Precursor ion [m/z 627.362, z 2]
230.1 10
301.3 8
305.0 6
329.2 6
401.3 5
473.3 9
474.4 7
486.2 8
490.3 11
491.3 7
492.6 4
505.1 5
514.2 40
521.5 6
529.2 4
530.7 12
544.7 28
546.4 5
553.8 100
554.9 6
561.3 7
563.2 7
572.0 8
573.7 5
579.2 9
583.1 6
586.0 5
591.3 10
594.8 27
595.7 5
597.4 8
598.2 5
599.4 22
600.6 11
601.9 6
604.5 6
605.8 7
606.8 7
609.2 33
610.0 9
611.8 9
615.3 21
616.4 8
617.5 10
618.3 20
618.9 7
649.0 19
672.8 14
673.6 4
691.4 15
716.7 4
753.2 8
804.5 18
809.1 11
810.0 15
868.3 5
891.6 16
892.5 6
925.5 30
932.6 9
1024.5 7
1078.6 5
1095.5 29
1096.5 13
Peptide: (+229.16)-VGASFLQRF
Confidence: firm
Theoretical neutral mass: 1252.7131 Da
Explained intensity: 14%
Bonds covered: 4 of 8
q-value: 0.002
Neutral mass: 1252.709 Da
Peptide ends: one end was not made by the enzyme
Fragment annotation:
301.3 a1+
329.2 b1+
546.4 y4-NH3+
618.3 p-H2O++
691.4 b5+
804.5 b6+
925.5 y8+
932.6 b7+

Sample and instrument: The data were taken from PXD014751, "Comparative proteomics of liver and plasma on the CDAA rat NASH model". Sampled organism(s): Rattus norvegicus. The digestion used trypsin. Instrument = Orbitrap Fusion Lumos; fragmentation = CID. The fragment scans are low resolution (about ±0.5 m/z).